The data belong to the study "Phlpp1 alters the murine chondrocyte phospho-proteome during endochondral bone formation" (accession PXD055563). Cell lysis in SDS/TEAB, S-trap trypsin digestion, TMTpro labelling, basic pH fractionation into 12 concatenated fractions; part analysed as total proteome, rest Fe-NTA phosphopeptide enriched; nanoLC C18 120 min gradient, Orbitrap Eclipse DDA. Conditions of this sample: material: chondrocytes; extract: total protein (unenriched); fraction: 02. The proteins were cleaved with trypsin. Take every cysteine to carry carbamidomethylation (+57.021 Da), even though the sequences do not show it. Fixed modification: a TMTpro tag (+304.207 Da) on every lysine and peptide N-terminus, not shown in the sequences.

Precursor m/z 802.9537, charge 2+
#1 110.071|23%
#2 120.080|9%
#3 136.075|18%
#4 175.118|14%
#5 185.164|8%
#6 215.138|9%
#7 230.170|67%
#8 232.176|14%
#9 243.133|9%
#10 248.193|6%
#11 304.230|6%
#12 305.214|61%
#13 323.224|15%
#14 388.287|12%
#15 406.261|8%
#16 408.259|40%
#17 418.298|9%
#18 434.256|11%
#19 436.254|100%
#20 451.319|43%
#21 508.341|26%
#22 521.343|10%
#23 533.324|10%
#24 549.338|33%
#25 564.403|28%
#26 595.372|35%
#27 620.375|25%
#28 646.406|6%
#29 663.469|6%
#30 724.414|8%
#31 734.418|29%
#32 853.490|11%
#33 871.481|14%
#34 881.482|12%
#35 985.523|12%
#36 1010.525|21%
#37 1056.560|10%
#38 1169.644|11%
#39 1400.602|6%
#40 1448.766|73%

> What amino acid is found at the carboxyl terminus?
Lysine (K).

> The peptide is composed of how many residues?
A total of 9 residues.

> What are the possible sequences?
MLANFESGK
Match confidence: confident, 99%
Not ruled out: n/a

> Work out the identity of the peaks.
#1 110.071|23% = ?
#2 120.080|9% = imm F
#3 136.075|18% = ?
#4 175.118|14% = ?
#5 185.164|8% = ?
#6 215.138|9% = ?
#7 230.170|67% = ?
#8 232.176|14% = ?
#9 243.133|9% = ?
#10 248.193|6% = ?
#11 304.230|6% = ?
#12 305.214|61% = intact tag
#13 323.224|15% = ?
#14 388.287|12% = ?
#15 406.261|8% = ?
#16 408.259|40% = a1
#17 418.298|9% = ?
#18 434.256|11% = ?
#19 436.254|100% = b1
#20 451.319|43% = y1
#21 508.341|26% = y2
#22 521.343|10% = a2
#23 533.324|10% = ?
#24 549.338|33% = b2
#25 564.403|28% = ?
#26 595.372|35% = y3
#27 620.375|25% = b3
#28 646.406|6% = ?
#29 663.469|6% = ?
#30 724.414|8% = y4
#31 734.418|29% = b4
#32 853.490|11% = a5
#33 871.481|14% = y5
#34 881.482|12% = b5
#35 985.523|12% = y6
#36 1010.525|21% = b6
#37 1056.560|10% = y7
#38 1169.644|11% = y8
#39 1400.602|6% = ?
#40 1448.766|73% = ?

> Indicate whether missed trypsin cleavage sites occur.
None present.

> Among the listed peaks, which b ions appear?
b1, b2, b3, b4, b5 and b6.

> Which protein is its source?
Probable ATP-dependent RNA helicase DDX23 (Ddx23, D3Z0M9), residues 587 to 595.

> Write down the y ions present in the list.
y1, y2, y3, y4, y5, y6, y7 and y8.